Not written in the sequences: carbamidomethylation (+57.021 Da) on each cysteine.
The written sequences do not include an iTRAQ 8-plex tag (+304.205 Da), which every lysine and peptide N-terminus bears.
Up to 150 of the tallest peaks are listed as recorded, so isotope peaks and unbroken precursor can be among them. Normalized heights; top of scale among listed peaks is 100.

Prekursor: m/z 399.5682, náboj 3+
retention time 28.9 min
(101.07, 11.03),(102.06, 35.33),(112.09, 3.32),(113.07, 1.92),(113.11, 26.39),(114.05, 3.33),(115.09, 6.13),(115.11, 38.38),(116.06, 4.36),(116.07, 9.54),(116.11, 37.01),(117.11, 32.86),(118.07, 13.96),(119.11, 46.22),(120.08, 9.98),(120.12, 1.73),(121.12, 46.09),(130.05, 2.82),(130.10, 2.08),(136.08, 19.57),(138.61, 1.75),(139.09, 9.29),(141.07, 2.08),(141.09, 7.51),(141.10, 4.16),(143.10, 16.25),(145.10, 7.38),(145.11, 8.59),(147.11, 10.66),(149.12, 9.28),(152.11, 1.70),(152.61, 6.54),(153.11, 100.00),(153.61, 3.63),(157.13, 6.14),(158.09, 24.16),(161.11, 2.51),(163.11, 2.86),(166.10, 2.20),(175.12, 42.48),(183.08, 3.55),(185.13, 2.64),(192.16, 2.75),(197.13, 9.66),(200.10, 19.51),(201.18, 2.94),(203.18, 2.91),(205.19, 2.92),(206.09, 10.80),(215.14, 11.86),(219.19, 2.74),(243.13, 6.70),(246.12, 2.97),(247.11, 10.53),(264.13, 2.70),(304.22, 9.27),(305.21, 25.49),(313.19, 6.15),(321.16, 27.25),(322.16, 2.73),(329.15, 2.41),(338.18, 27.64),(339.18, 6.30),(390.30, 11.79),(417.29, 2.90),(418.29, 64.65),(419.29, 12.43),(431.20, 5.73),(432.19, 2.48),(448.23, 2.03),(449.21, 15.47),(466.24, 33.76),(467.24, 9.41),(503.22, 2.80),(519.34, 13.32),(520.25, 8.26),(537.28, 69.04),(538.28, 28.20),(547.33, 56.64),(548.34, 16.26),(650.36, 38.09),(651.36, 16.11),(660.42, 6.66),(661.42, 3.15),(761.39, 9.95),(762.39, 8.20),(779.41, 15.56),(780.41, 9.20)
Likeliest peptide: LELAQYR
Reliability: 0.99
Mods: only the fixed ones | Chemical formula: C47[13C]7H89N14[15N]O15 | Monoisotopic mass: 1195.6868 Da | Error: -3.3 ppm | Matched intensity: 72% | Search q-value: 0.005 | Measured neutral mass: 1195.683 Da | Order not fixed by the main ion series: none
Identified fragments:
y1: 175.12
y2: 338.18
y3: 466.24
y4: 537.28
y5: 650.36
y6: 779.41
b1: 418.29
b2: 547.33
b3: 660.42
y1-NH3: 158.09
y2-NH3: 321.16
y3-H2O: 448.23
y3-NH3: 449.21
y4-NH3: 520.25
y6-H2O: 761.39
a1: 390.30
a2: 519.34
internal-LA-CO: 157.13
internal-LA: 185.13
internal-AQ: 200.10
internal-EL-CO: 215.14
internal-EL: 243.13
internal-LAQ: 313.19
immonium Q: 101.07
immonium E: 102.06
immonium R-NH3: 112.09
immonium Y: 136.08
reporter: 113.11
reporter: 115.11
reporter: 116.11
reporter: 117.11
reporter: 119.11
reporter: 120.12
reporter: 121.12
y2-NH3 isotope: 322.16
y2 isotope: 339.18
b1 isotope: 419.29
y3 isotope: 467.24
y4 isotope: 538.28
b2 isotope: 548.34
y5 isotope: 651.36
b3 isotope: 661.42
y6-H2O isotope: 762.39
y6 isotope: 780.41

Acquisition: The proteins underwent trypsin digestion. Instrument for these spectra: Q Exactive.